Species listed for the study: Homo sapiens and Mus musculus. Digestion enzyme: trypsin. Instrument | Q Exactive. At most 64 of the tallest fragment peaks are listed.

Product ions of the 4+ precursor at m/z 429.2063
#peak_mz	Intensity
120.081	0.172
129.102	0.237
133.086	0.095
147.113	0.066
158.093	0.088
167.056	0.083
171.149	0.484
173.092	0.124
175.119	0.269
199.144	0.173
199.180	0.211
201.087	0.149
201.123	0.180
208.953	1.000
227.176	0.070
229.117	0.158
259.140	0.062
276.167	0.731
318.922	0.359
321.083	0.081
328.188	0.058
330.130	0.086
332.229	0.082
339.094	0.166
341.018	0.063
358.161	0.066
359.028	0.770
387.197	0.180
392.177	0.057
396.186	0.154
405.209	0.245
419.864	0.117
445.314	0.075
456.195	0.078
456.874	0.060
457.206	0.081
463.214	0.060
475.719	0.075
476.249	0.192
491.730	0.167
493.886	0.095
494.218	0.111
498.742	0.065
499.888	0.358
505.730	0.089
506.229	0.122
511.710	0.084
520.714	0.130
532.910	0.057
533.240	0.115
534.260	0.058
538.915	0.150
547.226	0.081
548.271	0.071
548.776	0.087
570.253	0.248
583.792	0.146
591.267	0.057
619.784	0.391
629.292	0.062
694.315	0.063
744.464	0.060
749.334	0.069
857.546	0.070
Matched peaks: 175.12 is y1, 276.17 is y2, 405.21 is y3, 476.25 is y4, 629.29 is y11++, 199.14 is b2, 328.19 is b3, 158.09 is y1-NH3, 259.14 is y2-NH3, 387.20 is y3-H2O, 749.33 is y13-H2O++, 171.15 is a2, 330.13 is int EEA, 358.16 is int VEE, 120.08 is Imm-F
Hits:
1) VVEEAPSIFLDAETR and a calcium ion in place of two protons (+37.947 Da), position not fixed by the fragments, probability 90%
Protein: Propionyl-CoA carboxylase alpha chain, mitochondrial (PCCA, P05165)
Protein's organism: Homo sapiens